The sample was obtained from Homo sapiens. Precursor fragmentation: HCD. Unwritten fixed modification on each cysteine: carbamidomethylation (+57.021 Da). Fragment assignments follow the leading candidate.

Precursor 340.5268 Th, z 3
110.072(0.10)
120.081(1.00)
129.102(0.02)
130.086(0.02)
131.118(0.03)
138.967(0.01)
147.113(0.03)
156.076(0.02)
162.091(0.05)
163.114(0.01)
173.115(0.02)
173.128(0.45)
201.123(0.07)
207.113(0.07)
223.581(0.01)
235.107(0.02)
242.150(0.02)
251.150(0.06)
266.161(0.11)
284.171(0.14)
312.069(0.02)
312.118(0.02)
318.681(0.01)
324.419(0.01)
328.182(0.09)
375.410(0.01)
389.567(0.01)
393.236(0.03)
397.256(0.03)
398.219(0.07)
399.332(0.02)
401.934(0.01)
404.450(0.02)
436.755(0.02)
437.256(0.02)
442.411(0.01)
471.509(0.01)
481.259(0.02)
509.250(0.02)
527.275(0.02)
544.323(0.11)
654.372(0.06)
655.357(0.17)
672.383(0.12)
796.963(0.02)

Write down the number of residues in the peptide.
8 residues in total.

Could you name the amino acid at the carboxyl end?
Lysine, symbol K.

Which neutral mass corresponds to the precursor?
1018.559 Da [(m/z − 1.00728) × 3].

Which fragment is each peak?
y1 +K 147.113
y2 +H 284.171
y3 +L 397.256
y4 +F 544.323
y5 +Q 672.383
y6^2 +L 393.236
y7^2 +S 436.755
b2 +FS 235.107
y1-H2O 129.102
y1-NH3 130.086
y2-H2O 266.161
y5-NH3 655.357
y5-NH3^2 328.182
a2 207.113
internal SL-CO 173.128
internal SL 201.123
internal LQ 242.150
internal LH 251.150
internal FLH 398.219
imm. H 110.072
imm. F 120.081

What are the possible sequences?
FSLQFLHK
Probability correct: 99%

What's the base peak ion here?
Assignment for m/z 120.081: imm. F, i.e. the immonium ion of phenylalanine.

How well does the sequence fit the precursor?
Theoretical m/z 340.5273; mass error -1.4 ppm.

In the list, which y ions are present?
y1, y2, y3, y4, y5, y6 and y7.

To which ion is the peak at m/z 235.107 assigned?
That's b2 at m/z 235.107, in other words the first 2 residues (FS), charge 1+.